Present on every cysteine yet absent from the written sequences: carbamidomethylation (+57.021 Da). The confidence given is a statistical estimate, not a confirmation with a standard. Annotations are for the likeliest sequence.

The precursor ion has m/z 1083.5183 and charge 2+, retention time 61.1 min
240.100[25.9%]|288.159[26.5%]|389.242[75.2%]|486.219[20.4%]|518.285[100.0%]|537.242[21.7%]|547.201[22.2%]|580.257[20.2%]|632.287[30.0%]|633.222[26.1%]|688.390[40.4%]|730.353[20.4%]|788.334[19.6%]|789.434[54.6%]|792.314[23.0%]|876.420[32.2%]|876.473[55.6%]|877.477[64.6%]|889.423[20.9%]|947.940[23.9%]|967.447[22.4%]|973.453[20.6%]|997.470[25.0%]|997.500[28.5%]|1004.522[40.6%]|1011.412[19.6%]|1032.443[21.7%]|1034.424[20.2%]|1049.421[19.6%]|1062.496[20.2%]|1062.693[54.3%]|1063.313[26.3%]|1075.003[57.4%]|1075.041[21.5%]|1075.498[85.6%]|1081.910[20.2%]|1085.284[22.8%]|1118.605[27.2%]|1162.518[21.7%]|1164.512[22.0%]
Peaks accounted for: y3 +LEK (389.242), y4 +E (518.285), y6 +AV (688.390), y7 +T (789.434), y8 +S (876.473), y9 +Q (1004.522), b3 +SSL (288.159), b6 +EQS (632.287), b7 +C (792.314), b9 +QE (1049.421), b10 +L (1162.518), p-NH3^2 (1075.003), p-NH3^2+i (1075.498)
Ranking:
  SSLEQSCQELQSTAVELEK (confident)
Modified residues: only the fixed ones | Molecular formula: C88H148N24O37S | Error: +2.9 ppm | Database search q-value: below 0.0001 | Observed mass: 2165.022 Da | Residues the ladder does not order: S1-L3, E4-S6, Q8-E9, A14-V15, L17-K19

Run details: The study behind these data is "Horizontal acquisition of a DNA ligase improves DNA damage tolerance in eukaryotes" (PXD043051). Species: Adineta vaga. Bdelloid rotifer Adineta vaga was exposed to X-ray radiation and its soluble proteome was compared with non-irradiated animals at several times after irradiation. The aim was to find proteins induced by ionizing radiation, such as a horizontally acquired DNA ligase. Experimental condition: material: whole animal soluble protein extract. Digestion: trypsin. The instrument used was timsTOF Pro.